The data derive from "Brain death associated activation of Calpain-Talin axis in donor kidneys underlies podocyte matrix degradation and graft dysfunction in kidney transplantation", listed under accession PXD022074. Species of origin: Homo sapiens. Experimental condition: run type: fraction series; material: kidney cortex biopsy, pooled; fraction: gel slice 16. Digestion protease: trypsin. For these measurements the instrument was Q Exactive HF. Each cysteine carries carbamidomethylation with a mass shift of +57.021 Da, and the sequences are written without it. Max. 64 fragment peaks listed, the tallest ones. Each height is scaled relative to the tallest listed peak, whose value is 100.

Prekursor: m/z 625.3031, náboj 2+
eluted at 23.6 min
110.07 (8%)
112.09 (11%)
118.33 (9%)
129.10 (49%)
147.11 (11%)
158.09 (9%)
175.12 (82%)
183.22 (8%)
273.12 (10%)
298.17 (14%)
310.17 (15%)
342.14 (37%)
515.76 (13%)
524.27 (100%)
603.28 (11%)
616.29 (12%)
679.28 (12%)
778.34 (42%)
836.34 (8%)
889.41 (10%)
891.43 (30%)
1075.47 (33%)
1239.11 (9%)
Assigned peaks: 524.27 is y9++, 175.12 is y1, 778.34 is y7, 342.14 is b3-NH3, 1075.47 is b10, 891.43 is y8, 515.76 is y9-NH3++, 679.28 is y6, 616.29 is precursor-H2O++, 112.09 is imm R-NH3, 889.41 is b8, 273.12 is y2-NH3, 158.09 is y1-NH3
Ranking:
#1 SDRIVTCGADR (confidence 0.99)
Calculated mass: 1248.5881 Da
Share of listed intensity explained: 74%
Bonds covered: 6 of 10
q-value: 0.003
From protein: Actin-related protein 2/3 complex subunit 1A (ARPC1A, Q92747)
Position in protein: 64-74
Species: Homo sapiens
Precursor neutral mass: 1248.592 Da